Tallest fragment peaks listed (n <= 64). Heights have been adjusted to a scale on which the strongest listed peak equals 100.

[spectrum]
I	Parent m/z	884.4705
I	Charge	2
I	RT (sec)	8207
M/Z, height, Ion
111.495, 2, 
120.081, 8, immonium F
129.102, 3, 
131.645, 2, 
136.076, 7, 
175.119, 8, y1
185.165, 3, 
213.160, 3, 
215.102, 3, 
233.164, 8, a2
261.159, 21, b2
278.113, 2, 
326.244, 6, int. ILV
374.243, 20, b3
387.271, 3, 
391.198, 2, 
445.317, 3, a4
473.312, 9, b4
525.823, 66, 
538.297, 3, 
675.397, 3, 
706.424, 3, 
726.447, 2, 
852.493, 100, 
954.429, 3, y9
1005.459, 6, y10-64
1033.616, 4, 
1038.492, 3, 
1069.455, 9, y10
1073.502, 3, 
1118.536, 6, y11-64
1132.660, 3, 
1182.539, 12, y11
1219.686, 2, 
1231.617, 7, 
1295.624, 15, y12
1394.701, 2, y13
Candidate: FILVILDNSTTAM[+15.9949]TGR
Confidence: probable
Competing matches: nothing close
PTMs: oxidation on M13
Elemental formula: C77H130N20O25S
Monoisotopic mass: 1766.9237 Da
Explained intensity: 38%
Bonds covered: 7 of 15
Precursor neutral mass: 1766.926 Da

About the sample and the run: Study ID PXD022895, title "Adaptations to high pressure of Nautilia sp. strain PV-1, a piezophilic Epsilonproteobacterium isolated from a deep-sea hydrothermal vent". Material from Nautilia sp. PV-1 was analysed. Conditions of this sample: strain: PV-1; material: cells; genome: NZ_CP026530. The digestion used trypsin. Spectrometer: Q Exactive HF.